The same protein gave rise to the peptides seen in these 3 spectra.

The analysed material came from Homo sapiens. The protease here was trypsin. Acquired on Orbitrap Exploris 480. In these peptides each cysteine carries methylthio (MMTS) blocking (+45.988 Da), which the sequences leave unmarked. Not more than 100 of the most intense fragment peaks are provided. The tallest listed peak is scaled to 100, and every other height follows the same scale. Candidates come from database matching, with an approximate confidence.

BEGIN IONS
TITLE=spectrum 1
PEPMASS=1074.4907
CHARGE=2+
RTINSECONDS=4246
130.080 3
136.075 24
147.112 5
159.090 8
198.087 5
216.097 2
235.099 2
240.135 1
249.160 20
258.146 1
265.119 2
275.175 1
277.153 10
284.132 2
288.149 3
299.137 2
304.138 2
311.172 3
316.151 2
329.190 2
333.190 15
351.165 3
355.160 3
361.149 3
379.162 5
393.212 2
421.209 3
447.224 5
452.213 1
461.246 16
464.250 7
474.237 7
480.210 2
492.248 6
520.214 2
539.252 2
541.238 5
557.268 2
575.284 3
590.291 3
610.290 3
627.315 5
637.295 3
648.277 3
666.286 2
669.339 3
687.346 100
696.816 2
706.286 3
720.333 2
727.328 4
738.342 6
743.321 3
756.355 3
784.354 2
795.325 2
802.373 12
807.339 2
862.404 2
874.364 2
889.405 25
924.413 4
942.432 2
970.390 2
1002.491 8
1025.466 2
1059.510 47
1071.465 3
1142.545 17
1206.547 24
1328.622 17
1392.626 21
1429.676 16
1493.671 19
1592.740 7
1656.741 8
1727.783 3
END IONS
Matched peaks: 136.075 = Y immonium, 147.112 = y1, 159.090 = W immonium, 198.087 = int GSA-H2O, 216.097 = int GSA, 240.135 = int LGS-H2O, 249.160 = a2, 258.146 = int LGS, 265.119 = int YT, 277.153 = b2, 316.151 = int LSD, 333.190 = y2, 355.160 = int PEGA, 379.162 = int GSAY, 393.212 = a4, 421.209 = b4, 461.246 = y4, 464.250 = a5, 474.237 = b5-H2O, 492.248 = b5, 541.238 = int PEGAW, 590.291 = y5, 637.295 = b6-H2O, 669.339 = y6-H2O, 687.346 = y6, 696.816 = y12 2+, 738.342 = b7-H2O, 756.355 = b7, 784.354 = y7-H2O, 802.373 = y7, 889.405 = y8, 942.432 = b8, 1002.491 = y9, 1025.466 = b9-CH4SO, 1059.510 = y10, 1071.465 = b9-H2O, 1142.545 = y11-CH4SO, 1206.547 = y11, 1328.622 = y12-CH4SO, 1392.626 = y12, 1429.676 = y13-CH4SO, 1493.671 = y13, 1592.740 = y14-CH4SO, 1656.741 = y14, 1727.783 = y15
Proposed peptides:
* YLGSAYTWM(ox)GLSDPEGAWK | 0.99

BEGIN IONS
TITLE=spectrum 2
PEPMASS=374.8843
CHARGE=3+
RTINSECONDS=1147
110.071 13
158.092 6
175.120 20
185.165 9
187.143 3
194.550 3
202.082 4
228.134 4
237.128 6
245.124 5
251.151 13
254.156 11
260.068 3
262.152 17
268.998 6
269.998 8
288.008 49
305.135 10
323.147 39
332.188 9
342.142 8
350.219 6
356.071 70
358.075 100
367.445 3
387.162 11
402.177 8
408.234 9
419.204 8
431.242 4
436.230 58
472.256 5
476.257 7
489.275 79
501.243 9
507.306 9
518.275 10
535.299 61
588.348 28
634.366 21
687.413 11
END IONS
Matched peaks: 110.071 = H immonium, 158.092 = a2, 175.120 = y1, 202.082 = int NS, 228.134 = int IN, 245.124 = y2-NH3, 251.151 = int HL, 262.152 = y2, 305.135 = b3-H2O, 323.147 = b3, 350.219 = int HLV, 408.234 = a4, 419.204 = b4-NH3, 436.230 = b4, 472.256 = y4-NH3, 489.275 = y4, 507.306 = a5, 518.275 = b5-NH3, 535.299 = b5, 588.348 = y5, 634.366 = b6, 687.413 = y6
Proposed peptides:
* NAHLVVINSR | 0.99

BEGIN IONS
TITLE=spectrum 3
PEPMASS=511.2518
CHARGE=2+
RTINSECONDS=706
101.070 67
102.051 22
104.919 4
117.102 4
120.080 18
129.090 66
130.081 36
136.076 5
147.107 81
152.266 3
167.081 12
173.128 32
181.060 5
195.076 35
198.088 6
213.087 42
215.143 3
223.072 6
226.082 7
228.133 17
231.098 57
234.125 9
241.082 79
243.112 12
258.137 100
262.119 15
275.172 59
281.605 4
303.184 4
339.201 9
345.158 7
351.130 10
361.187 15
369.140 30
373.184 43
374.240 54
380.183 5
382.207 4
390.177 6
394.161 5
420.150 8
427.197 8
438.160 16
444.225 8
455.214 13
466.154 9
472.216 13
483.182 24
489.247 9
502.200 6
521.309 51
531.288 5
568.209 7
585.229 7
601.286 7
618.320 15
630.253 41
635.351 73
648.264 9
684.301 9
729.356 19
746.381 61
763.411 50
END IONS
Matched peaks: 101.070 = Q immonium, 120.080 = F immonium, 228.133 = int VQ, 231.098 = a2, 234.125 = int NF-CO, 241.082 = b2-H2O, 262.119 = int NF, 275.172 = y2, 361.187 = int NFV, 369.140 = b3-H2O, 374.240 = y3, 382.207 = y6 2+, 390.177 = int QNF, 483.182 = b4-H2O, 489.247 = int QNFV, 521.309 = y4, 618.320 = y5-NH3, 630.253 = b5-H2O, 635.351 = y5, 648.264 = b5, 746.381 = y6-NH3, 763.411 = y6
Proposed peptides:
* EEQNFVQK | 0.99

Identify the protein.
C-type lectin domain family 10 member A (CLEC10A, Q8IUN9).

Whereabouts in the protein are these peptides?
NAHLVVINSR (213-222), EEQNFVQK (223-230), YLGSAYTWMGLSDPEGAWK (231-249).

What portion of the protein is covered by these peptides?
37 of 316 residues; coverage 12%.